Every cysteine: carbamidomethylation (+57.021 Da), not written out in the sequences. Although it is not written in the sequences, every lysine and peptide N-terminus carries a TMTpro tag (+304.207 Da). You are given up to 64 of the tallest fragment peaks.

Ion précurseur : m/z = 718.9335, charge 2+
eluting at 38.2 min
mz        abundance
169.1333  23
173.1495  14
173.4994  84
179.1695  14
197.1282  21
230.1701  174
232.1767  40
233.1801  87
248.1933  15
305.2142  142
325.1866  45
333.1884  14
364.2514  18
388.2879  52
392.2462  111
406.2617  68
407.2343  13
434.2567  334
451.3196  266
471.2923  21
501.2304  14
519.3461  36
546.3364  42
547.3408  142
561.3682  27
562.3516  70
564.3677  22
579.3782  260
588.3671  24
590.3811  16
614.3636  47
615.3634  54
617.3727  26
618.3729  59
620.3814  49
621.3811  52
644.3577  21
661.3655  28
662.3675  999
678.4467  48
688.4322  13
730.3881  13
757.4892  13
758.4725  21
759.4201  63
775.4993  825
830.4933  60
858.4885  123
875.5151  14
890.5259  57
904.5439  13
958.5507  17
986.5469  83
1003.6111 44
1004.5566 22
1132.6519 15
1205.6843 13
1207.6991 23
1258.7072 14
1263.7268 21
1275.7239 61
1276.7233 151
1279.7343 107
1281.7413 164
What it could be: {"ELDPVQK": 0.99}
Elemental formula: C52[13C]14H111N11[15N]4O19 | Calculated mass: 1435.8532 Da | Error: -0.5 ppm | Cleavages seen: 6 of 6 | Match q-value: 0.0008 | Protein: ATP synthase peripheral stalk subunit F6, mitochondrial (Atp5pf, P21571) | Organism: Rattus norvegicus | Order not fixed by the main ion series: none
Fragment matches: 169.1333 = int(PV-CO), 197.1282 = int(PV), 305.2142 = intact tag, 325.1866 = int(PVQ), 406.2617 = a1, 434.2567 = b1, 451.3196 = y1, 519.3461 = a2, 547.3408 = b2, 561.3682 = y2-H2O, 562.3516 = y2-NH3, 579.3782 = y2, 644.3577 = b3-H2O, 662.3675 = b3, 678.4467 = y3, 757.4892 = y4-H2O, 758.4725 = y4-NH3, 759.4201 = b4, 775.4993 = y4, 830.4933 = a5, 858.4885 = b5, 890.5259 = y5, 958.5507 = a6, 986.5469 = b6, 1003.6111 = y6

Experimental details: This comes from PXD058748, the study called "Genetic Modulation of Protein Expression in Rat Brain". Derived from Rattus norvegicus. Sample details: material: whole brain. The enzyme used for digestion was trypsin. Instrument used: Orbitrap Fusion. Fragmentation used: HCD.